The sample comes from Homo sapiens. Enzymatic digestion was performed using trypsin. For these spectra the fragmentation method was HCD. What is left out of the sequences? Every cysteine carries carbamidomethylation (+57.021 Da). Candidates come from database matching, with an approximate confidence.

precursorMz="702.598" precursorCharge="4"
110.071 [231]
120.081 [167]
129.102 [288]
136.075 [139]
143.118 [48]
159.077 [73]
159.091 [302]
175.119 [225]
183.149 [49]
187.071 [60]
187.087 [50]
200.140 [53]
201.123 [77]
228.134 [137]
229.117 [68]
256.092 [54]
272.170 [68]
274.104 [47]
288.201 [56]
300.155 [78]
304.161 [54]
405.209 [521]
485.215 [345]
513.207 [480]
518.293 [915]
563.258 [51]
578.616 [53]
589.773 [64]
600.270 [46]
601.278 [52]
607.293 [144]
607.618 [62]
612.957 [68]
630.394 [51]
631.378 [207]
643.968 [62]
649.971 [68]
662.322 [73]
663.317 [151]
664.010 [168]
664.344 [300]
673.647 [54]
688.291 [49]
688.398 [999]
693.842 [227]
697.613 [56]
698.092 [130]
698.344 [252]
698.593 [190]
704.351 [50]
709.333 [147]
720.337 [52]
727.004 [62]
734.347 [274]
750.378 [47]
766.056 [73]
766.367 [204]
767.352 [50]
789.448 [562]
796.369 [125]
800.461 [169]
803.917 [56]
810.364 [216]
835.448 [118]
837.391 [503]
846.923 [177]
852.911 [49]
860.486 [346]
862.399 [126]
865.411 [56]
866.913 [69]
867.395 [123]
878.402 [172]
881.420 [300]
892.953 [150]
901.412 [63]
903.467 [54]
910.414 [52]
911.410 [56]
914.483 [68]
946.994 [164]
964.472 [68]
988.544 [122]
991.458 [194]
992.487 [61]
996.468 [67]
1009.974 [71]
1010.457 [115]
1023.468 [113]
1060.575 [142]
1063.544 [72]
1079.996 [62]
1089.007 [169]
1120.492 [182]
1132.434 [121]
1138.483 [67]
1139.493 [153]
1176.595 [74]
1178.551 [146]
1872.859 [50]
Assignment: (-17.03)-QTYHPVGAWDSKEHLSQATGILTER
Conf.: 99%
Other contenders: nothing close
Mods: cyclisation to pyroglutamate on the N-terminus
Chemical formula: C124H187N35O40
Theoretical neutral mass: 2806.3675 Da
Matched intensity: 57%
Bonds covered: 16 of 24
Protein match: Lysozyme g-like protein 2 (LYG2, Q86SG7)
Residues: 131-155
Measured neutral mass: 2806.363 Da
Peaks accounted for: 175.119 = y1, 304.161 = y2, 405.209 = y3, 518.293 = y4, 631.378 = y5, 688.398 = y6, 789.448 = y7, 860.486 = y8, 988.544 = y9, 835.448 = y15^2, 892.953 = y16^2, 513.207 = b4, 709.333 = b6, 837.391 = b8, 1023.468 = b9, 1138.483 = b10, 810.364 = b14^2, 866.913 = b15^2, 910.414 = b16^2, 607.293 = b16^3, 649.971 = b17^3, 1009.974 = b18^2, 673.647 = b18^3, 1089.007 = b20^2, 1120.492 = b10-H2O, 901.412 = b16-H2O^2, 1079.996 = b20-H2O^2, 485.215 = a4, 698.092 = prec-H2O^4, 698.344 = prec-NH3^4, 159.077 = int TG, 201.123 = int LS, 228.134 = int VGA, 110.071 = Imm-H, 136.075 = Imm-Y, 159.091 = Imm-W, 698.593 = prec-NH3^4 13C